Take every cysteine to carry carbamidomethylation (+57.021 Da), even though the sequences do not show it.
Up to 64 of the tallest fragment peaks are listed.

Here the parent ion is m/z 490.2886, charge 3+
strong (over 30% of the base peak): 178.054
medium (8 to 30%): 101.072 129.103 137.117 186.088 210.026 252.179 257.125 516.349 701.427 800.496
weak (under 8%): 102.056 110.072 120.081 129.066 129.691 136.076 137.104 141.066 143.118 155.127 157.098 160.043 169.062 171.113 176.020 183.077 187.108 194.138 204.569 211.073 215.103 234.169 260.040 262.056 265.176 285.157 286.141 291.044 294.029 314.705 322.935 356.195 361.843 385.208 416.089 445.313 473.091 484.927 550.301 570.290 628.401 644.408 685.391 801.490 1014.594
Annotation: immonium Q = 101.072 | a2 = 129.103 | y1-18 = 137.117 | y1 = 155.127 | b2 = 157.098 | y2-18 = 234.169 | y2 = 252.179 | internal-GQA = 257.125 | internal-AGK[+8.0142] = 265.176 | b3 = 285.157 | internal-AVD = 286.141 | b4 = 356.195 | internal-AVDV = 385.208 | y4 = 445.313 | y5 = 516.349 | b6 = 570.290 | y6 = 644.408 | y14^2 = 685.391 | y7 = 701.427 | y8 = 800.496 | y10 = 1014.594
Possible identities: {"VGQAVDVVGQAGK[+8.0142]PK[+8.0142]": "99%"}
PTMs: a heavy SILAC label on K13 and a heavy SILAC label on K15; Formula: C51[13C]12H109N15[15N]4O20; Matched intensity: 35%; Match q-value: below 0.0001; From protein: 26S proteasome non-ATPase regulatory subunit 2 (PSMD2, Q13200); Position in protein: 846-860; Measured neutral mass: 1467.844 Da; Residues whose order the peaks leave open: G12-K13

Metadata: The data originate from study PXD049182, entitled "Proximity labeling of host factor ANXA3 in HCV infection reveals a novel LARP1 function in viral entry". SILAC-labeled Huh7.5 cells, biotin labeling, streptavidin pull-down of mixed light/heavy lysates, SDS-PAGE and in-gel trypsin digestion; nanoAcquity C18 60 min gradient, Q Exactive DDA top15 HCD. The sample: organism: Homo sapiens; hepatitis C virus; strain: Huh7.5; material: cell lysate streptavidin pull-down; extract: biotinylated proteins, streptavidin enrichment, in-gel trypsin digest. Cleavage enzyme: trypsin. Measured on Q Exactive (HCD).